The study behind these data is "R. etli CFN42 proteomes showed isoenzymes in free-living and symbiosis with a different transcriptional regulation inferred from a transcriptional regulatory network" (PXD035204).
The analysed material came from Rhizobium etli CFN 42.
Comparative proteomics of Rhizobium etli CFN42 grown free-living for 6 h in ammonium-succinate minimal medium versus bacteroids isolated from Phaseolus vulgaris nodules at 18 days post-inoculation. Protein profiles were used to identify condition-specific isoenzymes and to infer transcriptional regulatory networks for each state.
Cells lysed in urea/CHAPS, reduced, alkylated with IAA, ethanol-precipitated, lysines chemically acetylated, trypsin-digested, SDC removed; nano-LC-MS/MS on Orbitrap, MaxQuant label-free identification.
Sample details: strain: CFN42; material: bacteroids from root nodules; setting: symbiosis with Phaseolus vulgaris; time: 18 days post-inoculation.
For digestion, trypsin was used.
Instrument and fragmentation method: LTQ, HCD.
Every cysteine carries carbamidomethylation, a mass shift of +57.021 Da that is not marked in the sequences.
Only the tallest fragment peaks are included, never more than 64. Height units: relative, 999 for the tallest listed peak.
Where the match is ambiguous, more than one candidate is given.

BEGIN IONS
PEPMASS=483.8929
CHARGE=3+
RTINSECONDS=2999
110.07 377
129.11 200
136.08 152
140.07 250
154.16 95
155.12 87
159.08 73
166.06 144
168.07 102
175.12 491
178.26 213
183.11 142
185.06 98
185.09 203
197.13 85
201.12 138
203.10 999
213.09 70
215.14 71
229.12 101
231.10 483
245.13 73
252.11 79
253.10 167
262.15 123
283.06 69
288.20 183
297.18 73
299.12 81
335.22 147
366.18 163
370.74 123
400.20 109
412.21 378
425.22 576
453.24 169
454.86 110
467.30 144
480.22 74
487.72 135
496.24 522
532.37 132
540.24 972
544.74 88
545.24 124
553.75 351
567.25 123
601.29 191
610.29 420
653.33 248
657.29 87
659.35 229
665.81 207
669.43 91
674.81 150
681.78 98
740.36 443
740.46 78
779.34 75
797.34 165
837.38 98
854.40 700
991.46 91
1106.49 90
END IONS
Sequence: TEIDHNSIDYSR
Est. probability: 99%
Theoretical neutral mass: 1448.6532 Da
Intensity explained: 70%
Bonds covered: 11 of 11
Protein match: Sarcosine dehydrogenase protein (RHE_PE00084, Q2K078)
Protein positions: 388-399
Observed mass: 1448.657 Da
Stretches of unproven order: none
Ion assignments: imm. H at 110.07, imm. Y at 136.08, y1 at 175.12, int. SI-H2O at 183.11, int. SI at 201.12, a2 at 203.10, b2-H2O at 213.09, int. ID at 229.12, b2 at 231.10, y2-NH3 at 245.13, int. HN at 252.11, int. DH at 253.10, y2 at 262.15, int. IDH at 366.18, y3 at 425.22, int. IDHN at 480.22, y8-NH3(2+) at 487.72, y8(2+) at 496.24, y4 at 540.24, y9-H2O(2+) at 544.74, y9-NH3(2+) at 545.24, y9(2+) at 553.75, y10-H2O(2+) at 601.29, y10(2+) at 610.29, y5 at 653.33, y11-H2O(2+) at 665.81, y11(2+) at 674.81, y6 at 740.36, b7-H2O at 779.34, b7 at 797.34, y7-NH3 at 837.38, y7 at 854.40, y8 at 991.46, y9 at 1106.49